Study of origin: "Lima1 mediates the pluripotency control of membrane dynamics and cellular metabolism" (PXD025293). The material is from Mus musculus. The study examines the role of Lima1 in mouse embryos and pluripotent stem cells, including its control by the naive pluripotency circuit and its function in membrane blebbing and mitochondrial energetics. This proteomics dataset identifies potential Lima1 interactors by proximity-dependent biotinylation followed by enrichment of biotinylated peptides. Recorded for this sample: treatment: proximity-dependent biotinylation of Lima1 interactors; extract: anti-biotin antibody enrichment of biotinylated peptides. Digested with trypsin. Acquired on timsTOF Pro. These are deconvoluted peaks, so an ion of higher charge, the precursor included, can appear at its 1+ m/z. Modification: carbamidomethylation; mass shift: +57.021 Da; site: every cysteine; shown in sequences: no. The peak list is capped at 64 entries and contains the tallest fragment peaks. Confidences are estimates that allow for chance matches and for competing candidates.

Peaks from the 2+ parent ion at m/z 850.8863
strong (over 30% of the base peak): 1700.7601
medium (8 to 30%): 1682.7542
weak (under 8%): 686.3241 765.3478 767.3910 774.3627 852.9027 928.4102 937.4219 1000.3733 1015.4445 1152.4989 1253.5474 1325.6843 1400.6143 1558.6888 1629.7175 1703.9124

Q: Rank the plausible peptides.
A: AAGTFTHSYPFCWR [very strong]

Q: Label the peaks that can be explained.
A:
prec 1700.7601
y5 765.3478
y8 1152.4989
y7 1015.4445
y6 928.4102
y9 1253.5474
b7 686.3241
y10 1400.6143
y12 1558.6888
y13 1629.7175